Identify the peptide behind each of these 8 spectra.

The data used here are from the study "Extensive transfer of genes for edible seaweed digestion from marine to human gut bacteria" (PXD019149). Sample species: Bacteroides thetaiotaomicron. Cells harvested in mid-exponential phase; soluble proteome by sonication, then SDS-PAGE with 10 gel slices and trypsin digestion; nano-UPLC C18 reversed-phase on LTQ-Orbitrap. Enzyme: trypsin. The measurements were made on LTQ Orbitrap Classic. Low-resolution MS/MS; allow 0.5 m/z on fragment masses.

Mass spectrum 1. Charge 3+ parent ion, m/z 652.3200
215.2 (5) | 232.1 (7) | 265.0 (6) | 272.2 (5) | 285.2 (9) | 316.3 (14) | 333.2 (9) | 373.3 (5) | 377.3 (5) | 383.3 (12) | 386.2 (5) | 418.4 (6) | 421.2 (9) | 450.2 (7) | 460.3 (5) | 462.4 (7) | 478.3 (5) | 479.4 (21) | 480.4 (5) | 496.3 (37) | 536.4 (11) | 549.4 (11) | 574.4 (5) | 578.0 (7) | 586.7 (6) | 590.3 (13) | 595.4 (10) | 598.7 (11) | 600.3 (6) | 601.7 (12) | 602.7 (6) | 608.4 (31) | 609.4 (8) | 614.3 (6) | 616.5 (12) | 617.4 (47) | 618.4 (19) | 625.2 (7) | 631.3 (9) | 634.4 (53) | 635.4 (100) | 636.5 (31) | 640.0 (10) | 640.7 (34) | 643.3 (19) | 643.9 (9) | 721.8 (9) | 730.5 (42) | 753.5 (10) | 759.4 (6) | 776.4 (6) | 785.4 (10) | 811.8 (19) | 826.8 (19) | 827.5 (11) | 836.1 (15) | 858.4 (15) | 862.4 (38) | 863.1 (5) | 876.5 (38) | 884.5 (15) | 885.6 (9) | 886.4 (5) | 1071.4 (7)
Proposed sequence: GQVTNMGAVNVMTGVYTGR
Confidence: 99%
Peak labels:
215.2 (5) y2-NH3 | 232.1 (7) y2 | 265.0 (6) unassigned | 272.2 (5) unassigned | 285.2 (9) b3 | 316.3 (14) y3-NH3 or b6++ | 333.2 (9) y3 | 373.3 (5) unassigned | 377.3 (5) y7++ | 383.3 (12) unassigned | 386.2 (5) b4 | 418.4 (6) unassigned | 421.2 (9) unassigned | 450.2 (7) unassigned | 460.3 (5) unassigned | 462.4 (7) unassigned | 478.3 (5) unassigned | 479.4 (21) unassigned | 480.4 (5) unassigned | 496.3 (37) y4 | 536.4 (11) b11++ | 549.4 (11) y10++ | 574.4 (5) unassigned | 578.0 (7) unassigned | 586.7 (6) unassigned | 590.3 (13) unassigned | 595.4 (10) y5 | 598.7 (11) y11++ | 600.3 (6) unassigned | 601.7 (12) b12++ | 602.7 (6) unassigned | 608.4 (31) unassigned | 609.4 (8) unassigned | 614.3 (6) b6-NH3 | 616.5 (12) unassigned | 617.4 (47) unassigned | 618.4 (19) unassigned | 625.2 (7) unassigned | 631.3 (9) b6 | 634.4 (53) y12++ | 635.4 (100) y6-NH3 | 636.5 (31) y6-NH3 isotope | 640.0 (10) unassigned | 640.7 (34) unassigned | 643.3 (19) unassigned | 643.9 (9) unassigned | 721.8 (9) unassigned | 730.5 (42) b15++ | 753.5 (10) y7 | 759.4 (6) b8 | 776.4 (6) y15-H2O++ | 785.4 (10) y15++ | 811.8 (19) b16++ | 826.8 (19) unassigned | 827.5 (11) unassigned | 836.1 (15) y16++ | 858.4 (15) b9 | 862.4 (38) b17++ | 863.1 (5) unassigned | 876.5 (38) unassigned | 884.5 (15) y8 | 885.6 (9) unassigned | 886.4 (5) unassigned | 1071.4 (7) b11

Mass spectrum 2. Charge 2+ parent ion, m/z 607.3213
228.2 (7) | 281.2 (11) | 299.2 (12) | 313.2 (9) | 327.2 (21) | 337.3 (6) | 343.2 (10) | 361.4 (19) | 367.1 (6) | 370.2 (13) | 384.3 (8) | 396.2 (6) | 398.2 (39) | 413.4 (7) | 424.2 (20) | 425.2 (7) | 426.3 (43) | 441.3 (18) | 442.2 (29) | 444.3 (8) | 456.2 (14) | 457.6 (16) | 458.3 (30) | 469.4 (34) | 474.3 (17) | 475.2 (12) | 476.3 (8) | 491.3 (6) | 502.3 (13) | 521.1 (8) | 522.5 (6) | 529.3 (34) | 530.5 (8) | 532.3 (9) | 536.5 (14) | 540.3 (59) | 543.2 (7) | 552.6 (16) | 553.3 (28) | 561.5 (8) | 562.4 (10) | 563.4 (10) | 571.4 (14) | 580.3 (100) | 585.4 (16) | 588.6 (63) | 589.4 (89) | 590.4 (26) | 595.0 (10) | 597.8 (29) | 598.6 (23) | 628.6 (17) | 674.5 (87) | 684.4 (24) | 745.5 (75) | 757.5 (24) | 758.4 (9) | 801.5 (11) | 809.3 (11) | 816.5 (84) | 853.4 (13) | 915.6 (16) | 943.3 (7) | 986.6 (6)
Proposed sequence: AGVAVAAPTDWR
Confidence: 99%
Peak labels:
228.2 (7) b3 | 281.2 (11) b4-H2O | 299.2 (12) b4 | 313.2 (9) unassigned | 327.2 (21) unassigned | 337.3 (6) unassigned | 343.2 (10) y2-H2O | 361.4 (19) y2 | 367.1 (6) unassigned | 370.2 (13) a5 | 384.3 (8) unassigned | 396.2 (6) unassigned | 398.2 (39) b5 | 413.4 (7) unassigned | 424.2 (20) unassigned | 425.2 (7) unassigned | 426.3 (43) unassigned | 441.3 (18) unassigned | 442.2 (29) unassigned | 444.3 (8) unassigned | 456.2 (14) unassigned | 457.6 (16) unassigned | 458.3 (30) y8++ | 469.4 (34) b6 | 474.3 (17) unassigned | 475.2 (12) unassigned | 476.3 (8) unassigned | 491.3 (6) unassigned | 502.3 (13) unassigned | 521.1 (8) unassigned | 522.5 (6) b7-H2O | 529.3 (34) unassigned | 530.5 (8) unassigned | 532.3 (9) unassigned | 536.5 (14) unassigned | 540.3 (59) b7 | 543.2 (7) y10++ | 552.6 (16) unassigned | 553.3 (28) unassigned | 561.5 (8) unassigned | 562.4 (10) unassigned | 563.4 (10) unassigned | 571.4 (14) unassigned | 580.3 (100) unassigned | 585.4 (16) unassigned | 588.6 (63) unassigned | 589.4 (89) unassigned | 590.4 (26) unassigned | 595.0 (10) unassigned | 597.8 (29) unassigned | 598.6 (23) precursor-H2O++ | 628.6 (17) unassigned | 674.5 (87) y5 | 684.4 (24) unassigned | 745.5 (75) y6 | 757.5 (24) unassigned | 758.4 (9) unassigned | 801.5 (11) unassigned | 809.3 (11) unassigned | 816.5 (84) y7 | 853.4 (13) b10 | 915.6 (16) y8 | 943.3 (7) unassigned | 986.6 (6) y9

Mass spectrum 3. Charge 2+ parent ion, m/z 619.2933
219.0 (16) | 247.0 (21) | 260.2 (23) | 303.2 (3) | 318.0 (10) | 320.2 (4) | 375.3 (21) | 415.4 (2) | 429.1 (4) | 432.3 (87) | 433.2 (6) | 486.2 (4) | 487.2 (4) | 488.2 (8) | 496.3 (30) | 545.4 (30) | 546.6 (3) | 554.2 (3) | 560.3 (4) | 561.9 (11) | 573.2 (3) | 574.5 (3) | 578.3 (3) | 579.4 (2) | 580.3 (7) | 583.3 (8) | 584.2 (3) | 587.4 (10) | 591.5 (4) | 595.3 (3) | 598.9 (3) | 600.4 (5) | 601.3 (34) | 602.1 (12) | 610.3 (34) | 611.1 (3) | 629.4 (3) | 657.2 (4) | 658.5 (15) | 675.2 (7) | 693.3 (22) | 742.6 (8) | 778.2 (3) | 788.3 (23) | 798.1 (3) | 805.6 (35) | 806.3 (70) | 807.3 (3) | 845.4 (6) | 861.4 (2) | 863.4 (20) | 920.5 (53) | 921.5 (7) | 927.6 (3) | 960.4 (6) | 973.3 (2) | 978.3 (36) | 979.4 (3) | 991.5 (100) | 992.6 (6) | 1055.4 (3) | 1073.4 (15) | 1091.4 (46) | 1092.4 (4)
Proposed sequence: DMADM(+15.99)LLGDIK
Confidence: 99%
Peak labels:
219.0 (16) a2 | 247.0 (21) b2 | 260.2 (23) y2 | 303.2 (3) unassigned | 318.0 (10) b3 | 320.2 (4) unassigned | 375.3 (21) y3 | 415.4 (2) unassigned | 429.1 (4) unassigned | 432.3 (87) y4 | 433.2 (6) b4 | 486.2 (4) unassigned | 487.2 (4) unassigned | 488.2 (8) unassigned | 496.3 (30) y9++ | 545.4 (30) y5 | 546.6 (3) unassigned | 554.2 (3) unassigned | 560.3 (4) unassigned | 561.9 (11) y10++ | 573.2 (3) unassigned | 574.5 (3) unassigned | 578.3 (3) unassigned | 579.4 (2) unassigned | 580.3 (7) b5 | 583.3 (8) unassigned | 584.2 (3) unassigned | 587.4 (10) unassigned | 591.5 (4) unassigned | 595.3 (3) unassigned | 598.9 (3) unassigned | 600.4 (5) unassigned | 601.3 (34) unassigned | 602.1 (12) unassigned | 610.3 (34) precursor-H2O++ | 611.1 (3) unassigned | 629.4 (3) unassigned | 657.2 (4) unassigned | 658.5 (15) y6 | 675.2 (7) b6-H2O | 693.3 (22) b6 | 742.6 (8) unassigned | 778.2 (3) unassigned | 788.3 (23) b7-H2O | 798.1 (3) unassigned | 805.6 (35) y7 | 806.3 (70) b7 | 807.3 (3) b7 isotope | 845.4 (6) b8-H2O | 861.4 (2) unassigned | 863.4 (20) b8 | 920.5 (53) y8 | 921.5 (7) y8 isotope | 927.6 (3) unassigned | 960.4 (6) b9-H2O | 973.3 (2) unassigned | 978.3 (36) b9 | 979.4 (3) b9 isotope | 991.5 (100) y9 | 992.6 (6) y9 isotope | 1055.4 (3) unassigned | 1073.4 (15) b10-H2O | 1091.4 (46) b10 | 1092.4 (4) b10 isotope

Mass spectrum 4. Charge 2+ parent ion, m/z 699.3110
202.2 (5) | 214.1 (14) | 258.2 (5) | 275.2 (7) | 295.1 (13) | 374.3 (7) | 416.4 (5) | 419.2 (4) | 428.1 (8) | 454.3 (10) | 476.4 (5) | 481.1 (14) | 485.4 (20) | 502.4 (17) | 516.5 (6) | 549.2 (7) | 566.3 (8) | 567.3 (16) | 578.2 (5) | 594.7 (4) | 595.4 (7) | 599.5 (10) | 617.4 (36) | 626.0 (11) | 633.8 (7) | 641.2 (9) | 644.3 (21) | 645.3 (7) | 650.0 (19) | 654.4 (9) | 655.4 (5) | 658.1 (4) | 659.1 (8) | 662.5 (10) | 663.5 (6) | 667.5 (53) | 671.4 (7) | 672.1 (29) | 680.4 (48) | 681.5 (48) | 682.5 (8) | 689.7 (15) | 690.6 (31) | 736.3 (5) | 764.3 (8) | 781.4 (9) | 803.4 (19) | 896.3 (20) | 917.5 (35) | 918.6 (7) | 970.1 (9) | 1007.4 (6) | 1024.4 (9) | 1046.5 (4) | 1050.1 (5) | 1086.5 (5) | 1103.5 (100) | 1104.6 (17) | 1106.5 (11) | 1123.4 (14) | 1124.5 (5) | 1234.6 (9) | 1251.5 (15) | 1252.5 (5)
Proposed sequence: FM(+15.99)GENWDQVQK
Confidence: 99%
Peak labels:
202.2 (5) unassigned | 214.1 (14) unassigned | 258.2 (5) y2-NH3 | 275.2 (7) y2 | 295.1 (13) b2 | 374.3 (7) y3 | 416.4 (5) unassigned | 419.2 (4) unassigned | 428.1 (8) unassigned | 454.3 (10) unassigned | 476.4 (5) unassigned | 481.1 (14) b4 | 485.4 (20) y4-NH3 | 502.4 (17) y4 | 516.5 (6) unassigned | 549.2 (7) unassigned | 566.3 (8) unassigned | 567.3 (16) a5 | 578.2 (5) b5-NH3 | 594.7 (4) unassigned | 595.4 (7) b5 | 599.5 (10) unassigned | 617.4 (36) y5 | 626.0 (11) y10++ | 633.8 (7) unassigned | 641.2 (9) unassigned | 644.3 (21) unassigned | 645.3 (7) unassigned | 650.0 (19) unassigned | 654.4 (9) unassigned | 655.4 (5) unassigned | 658.1 (4) unassigned | 659.1 (8) unassigned | 662.5 (10) unassigned | 663.5 (6) unassigned | 667.5 (53) unassigned | 671.4 (7) unassigned | 672.1 (29) unassigned | 680.4 (48) unassigned | 681.5 (48) unassigned | 682.5 (8) unassigned | 689.7 (15) unassigned | 690.6 (31) precursor-H2O++ | 736.3 (5) unassigned | 764.3 (8) b6-NH3 | 781.4 (9) b6 | 803.4 (19) y6 | 896.3 (20) b7 | 917.5 (35) y7 | 918.6 (7) y7 isotope | 970.1 (9) unassigned | 1007.4 (6) b8-NH3 | 1024.4 (9) b8 | 1046.5 (4) y8 | 1050.1 (5) unassigned | 1086.5 (5) y9-NH3 | 1103.5 (100) y9 | 1104.6 (17) y9 isotope | 1106.5 (11) b9-NH3 | 1123.4 (14) b9 | 1124.5 (5) b9 isotope | 1234.6 (9) unassigned | 1251.5 (15) b10 | 1252.5 (5) b10 isotope

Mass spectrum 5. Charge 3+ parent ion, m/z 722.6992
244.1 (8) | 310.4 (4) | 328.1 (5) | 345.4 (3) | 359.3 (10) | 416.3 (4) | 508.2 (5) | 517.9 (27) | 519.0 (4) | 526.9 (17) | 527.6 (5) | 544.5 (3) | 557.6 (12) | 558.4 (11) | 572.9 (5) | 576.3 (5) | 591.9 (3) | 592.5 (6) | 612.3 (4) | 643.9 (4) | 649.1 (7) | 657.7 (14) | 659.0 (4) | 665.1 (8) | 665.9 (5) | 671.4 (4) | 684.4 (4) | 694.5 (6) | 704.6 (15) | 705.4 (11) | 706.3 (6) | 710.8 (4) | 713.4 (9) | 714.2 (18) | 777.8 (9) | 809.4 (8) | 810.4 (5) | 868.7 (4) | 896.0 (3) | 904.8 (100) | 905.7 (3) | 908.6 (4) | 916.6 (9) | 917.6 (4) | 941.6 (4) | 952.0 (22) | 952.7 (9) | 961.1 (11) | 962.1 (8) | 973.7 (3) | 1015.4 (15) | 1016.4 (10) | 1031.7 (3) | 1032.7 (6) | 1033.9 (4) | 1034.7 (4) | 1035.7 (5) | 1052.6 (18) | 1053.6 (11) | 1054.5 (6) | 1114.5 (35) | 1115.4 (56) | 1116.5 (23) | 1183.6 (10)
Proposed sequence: VM(+15.99)PYFDFVVPTELPGVDPK
Confidence: 90%
Peak labels:
244.1 (8) y2 | 310.4 (4) unassigned | 328.1 (5) unassigned | 345.4 (3) unassigned | 359.3 (10) y3 | 416.3 (4) unassigned | 508.2 (5) unassigned | 517.9 (27) y10-H2O++ | 519.0 (4) unassigned | 526.9 (17) y10++ | 527.6 (5) unassigned | 544.5 (3) unassigned | 557.6 (12) b9++ | 558.4 (11) unassigned | 572.9 (5) unassigned | 576.3 (5) y11++ | 591.9 (3) unassigned | 592.5 (6) unassigned | 612.3 (4) y6 | 643.9 (4) unassigned | 649.1 (7) unassigned | 657.7 (14) unassigned | 659.0 (4) unassigned | 665.1 (8) unassigned | 665.9 (5) unassigned | 671.4 (4) unassigned | 684.4 (4) unassigned | 694.5 (6) unassigned | 704.6 (15) unassigned | 705.4 (11) unassigned | 706.3 (6) unassigned | 710.8 (4) unassigned | 713.4 (9) unassigned | 714.2 (18) unassigned | 777.8 (9) b13++ | 809.4 (8) unassigned | 810.4 (5) unassigned | 868.7 (4) unassigned | 896.0 (3) unassigned | 904.8 (100) b16++ | 905.7 (3) unassigned | 908.6 (4) unassigned | 916.6 (9) b7 | 917.6 (4) b7 isotope | 941.6 (4) unassigned | 952.0 (22) unassigned | 952.7 (9) unassigned | 961.1 (11) unassigned | 962.1 (8) unassigned | 973.7 (3) unassigned | 1015.4 (15) b8 | 1016.4 (10) b8 isotope | 1031.7 (3) unassigned | 1032.7 (6) unassigned | 1033.9 (4) unassigned | 1034.7 (4) unassigned | 1035.7 (5) unassigned | 1052.6 (18) y10 | 1053.6 (11) y10 isotope | 1054.5 (6) unassigned | 1114.5 (35) b9 | 1115.4 (56) unassigned | 1116.5 (23) unassigned | 1183.6 (10) unassigned

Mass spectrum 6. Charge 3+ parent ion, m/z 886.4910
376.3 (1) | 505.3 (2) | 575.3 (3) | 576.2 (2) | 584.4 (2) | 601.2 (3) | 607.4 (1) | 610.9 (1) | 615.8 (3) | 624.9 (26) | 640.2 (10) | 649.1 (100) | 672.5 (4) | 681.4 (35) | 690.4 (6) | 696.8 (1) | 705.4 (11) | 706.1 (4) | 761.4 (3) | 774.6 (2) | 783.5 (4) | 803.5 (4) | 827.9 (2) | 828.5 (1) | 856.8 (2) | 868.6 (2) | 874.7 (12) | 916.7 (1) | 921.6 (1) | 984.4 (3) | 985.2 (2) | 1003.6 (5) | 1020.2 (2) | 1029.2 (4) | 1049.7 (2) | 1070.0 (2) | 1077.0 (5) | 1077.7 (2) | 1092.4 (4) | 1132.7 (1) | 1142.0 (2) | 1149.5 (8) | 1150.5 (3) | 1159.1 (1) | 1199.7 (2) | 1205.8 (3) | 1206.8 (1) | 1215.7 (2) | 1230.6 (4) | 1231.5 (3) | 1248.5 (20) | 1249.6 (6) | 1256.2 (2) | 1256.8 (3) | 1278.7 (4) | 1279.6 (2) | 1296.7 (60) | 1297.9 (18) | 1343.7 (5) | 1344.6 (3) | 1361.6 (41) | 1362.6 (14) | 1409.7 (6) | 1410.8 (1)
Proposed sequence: QVIFLSADAFGVLPPVSILNAEQTK
Confidence: 99%
Peak labels:
376.3 (1) unassigned | 505.3 (2) y4 | 575.3 (3) unassigned | 576.2 (2) unassigned | 584.4 (2) b5-NH3 | 601.2 (3) b5 | 607.4 (1) unassigned | 610.9 (1) unassigned | 615.8 (3) b12-H2O++ | 624.9 (26) b12++ | 640.2 (10) y12-H2O++ or y12-NH3++ | 649.1 (100) y12++ | 672.5 (4) unassigned | 681.4 (35) b13++ | 690.4 (6) y6 | 696.8 (1) unassigned | 705.4 (11) y13++ | 706.1 (4) unassigned | 761.4 (3) unassigned | 774.6 (2) unassigned | 783.5 (4) y15++ | 803.5 (4) y7 | 827.9 (2) unassigned | 828.5 (1) unassigned | 856.8 (2) unassigned | 868.6 (2) unassigned | 874.7 (12) b8 | 916.7 (1) unassigned | 921.6 (1) unassigned | 984.4 (3) b19++ | 985.2 (2) unassigned | 1003.6 (5) y9 | 1020.2 (2) unassigned | 1029.2 (4) y20++ | 1049.7 (2) unassigned | 1070.0 (2) unassigned | 1077.0 (5) unassigned | 1077.7 (2) unassigned | 1092.4 (4) b10 | 1132.7 (1) unassigned | 1142.0 (2) unassigned | 1149.5 (8) b11 | 1150.5 (3) b11 isotope | 1159.1 (1) unassigned | 1199.7 (2) y11 | 1205.8 (3) b23++ | 1206.8 (1) unassigned | 1215.7 (2) unassigned | 1230.6 (4) b12-H2O | 1231.5 (3) b12-H2O isotope | 1248.5 (20) b12 | 1249.6 (6) b12 isotope | 1256.2 (2) unassigned | 1256.8 (3) unassigned | 1278.7 (4) y12-H2O | 1279.6 (2) y12-H2O isotope | 1296.7 (60) y12 | 1297.9 (18) y12 isotope | 1343.7 (5) b13-H2O | 1344.6 (3) b13-H2O isotope | 1361.6 (41) b13 | 1362.6 (14) b13 isotope | 1409.7 (6) y13 | 1410.8 (1) y13 isotope

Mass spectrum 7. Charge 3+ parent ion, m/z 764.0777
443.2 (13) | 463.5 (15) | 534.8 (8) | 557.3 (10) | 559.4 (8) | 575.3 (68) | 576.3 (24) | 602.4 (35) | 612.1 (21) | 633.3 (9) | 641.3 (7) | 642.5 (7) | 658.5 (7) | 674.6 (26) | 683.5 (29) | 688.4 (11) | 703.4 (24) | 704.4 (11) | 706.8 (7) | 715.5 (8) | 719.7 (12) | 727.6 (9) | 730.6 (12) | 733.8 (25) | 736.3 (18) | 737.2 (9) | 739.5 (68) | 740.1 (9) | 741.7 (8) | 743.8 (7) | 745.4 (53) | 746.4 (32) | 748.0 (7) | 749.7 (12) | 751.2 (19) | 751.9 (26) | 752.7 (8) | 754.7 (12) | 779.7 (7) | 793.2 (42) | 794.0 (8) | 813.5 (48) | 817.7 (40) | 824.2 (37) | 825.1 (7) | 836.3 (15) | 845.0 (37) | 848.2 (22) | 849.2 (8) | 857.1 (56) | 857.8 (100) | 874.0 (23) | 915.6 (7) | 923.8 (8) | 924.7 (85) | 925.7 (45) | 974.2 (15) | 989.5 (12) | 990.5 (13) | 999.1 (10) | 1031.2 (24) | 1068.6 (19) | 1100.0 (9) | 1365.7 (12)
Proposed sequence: NDNVTLRPGTPAEPLLPFNPK
Confidence: 99%
Peak labels:
443.2 (13) b4 | 463.5 (15) y8++ | 534.8 (8) b10++ | 557.3 (10) unassigned | 559.4 (8) unassigned | 575.3 (68) unassigned | 576.3 (24) unassigned | 602.4 (35) y5 | 612.1 (21) y11++ | 633.3 (9) unassigned | 641.3 (7) unassigned | 642.5 (7) unassigned | 658.5 (7) unassigned | 674.6 (26) b13-H2O++ | 683.5 (29) b13++ | 688.4 (11) unassigned | 703.4 (24) unassigned | 704.4 (11) unassigned | 706.8 (7) unassigned | 715.5 (8) y6 | 719.7 (12) unassigned | 727.6 (9) unassigned | 730.6 (12) y14-H2O++ | 733.8 (25) unassigned | 736.3 (18) unassigned | 737.2 (9) unassigned | 739.5 (68) y14++ | 740.1 (9) unassigned | 741.7 (8) unassigned | 743.8 (7) unassigned | 745.4 (53) unassigned | 746.4 (32) unassigned | 748.0 (7) unassigned | 749.7 (12) unassigned | 751.2 (19) unassigned | 751.9 (26) unassigned | 752.7 (8) unassigned | 754.7 (12) unassigned | 779.7 (7) b15-H2O++ | 793.2 (42) unassigned | 794.0 (8) unassigned | 813.5 (48) b7 | 817.7 (40) y15++ | 824.2 (37) unassigned | 825.1 (7) unassigned | 836.3 (15) unassigned | 845.0 (37) b16++ | 848.2 (22) unassigned | 849.2 (8) unassigned | 857.1 (56) unassigned | 857.8 (100) unassigned | 874.0 (23) y16++ | 915.6 (7) y17-H2O++ | 923.8 (8) unassigned | 924.7 (85) y17++ | 925.7 (45) unassigned | 974.2 (15) y18++ | 989.5 (12) unassigned | 990.5 (13) unassigned | 999.1 (10) unassigned | 1031.2 (24) y19++ | 1068.6 (19) b10 | 1100.0 (9) unassigned | 1365.7 (12) b13

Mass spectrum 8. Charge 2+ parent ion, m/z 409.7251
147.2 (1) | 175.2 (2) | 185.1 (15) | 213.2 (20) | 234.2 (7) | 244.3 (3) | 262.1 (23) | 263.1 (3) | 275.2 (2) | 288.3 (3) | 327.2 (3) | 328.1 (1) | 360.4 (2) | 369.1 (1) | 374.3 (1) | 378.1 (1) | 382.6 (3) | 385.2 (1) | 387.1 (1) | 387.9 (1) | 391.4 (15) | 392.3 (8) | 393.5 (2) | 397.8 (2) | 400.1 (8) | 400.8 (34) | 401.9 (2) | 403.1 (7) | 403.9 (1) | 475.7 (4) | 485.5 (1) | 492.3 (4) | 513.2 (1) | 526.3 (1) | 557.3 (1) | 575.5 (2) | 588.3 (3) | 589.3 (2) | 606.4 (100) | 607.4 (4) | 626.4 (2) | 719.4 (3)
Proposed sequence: VINTM(+15.99)PK
Confidence: 99%
Peak labels:
147.2 (1) unassigned | 175.2 (2) unassigned | 185.1 (15) a2 | 213.2 (20) b2 | 234.2 (7) unassigned | 244.3 (3) y2 | 262.1 (23) unassigned | 263.1 (3) unassigned | 275.2 (2) unassigned | 288.3 (3) unassigned | 327.2 (3) b3 | 328.1 (1) unassigned | 360.4 (2) unassigned | 369.1 (1) unassigned | 374.3 (1) unassigned | 378.1 (1) unassigned | 382.6 (3) unassigned | 385.2 (1) unassigned | 387.1 (1) unassigned | 387.9 (1) unassigned | 391.4 (15) y3 | 392.3 (8) unassigned | 393.5 (2) unassigned | 397.8 (2) unassigned | 400.1 (8) unassigned | 400.8 (34) precursor-H2O++ | 401.9 (2) unassigned | 403.1 (7) unassigned | 403.9 (1) unassigned | 475.7 (4) unassigned | 485.5 (1) unassigned | 492.3 (4) y4 | 513.2 (1) unassigned | 526.3 (1) unassigned | 557.3 (1) unassigned | 575.5 (2) unassigned | 588.3 (3) y5-H2O | 589.3 (2) unassigned | 606.4 (100) y5 | 607.4 (4) y5 isotope | 626.4 (2) unassigned | 719.4 (3) y6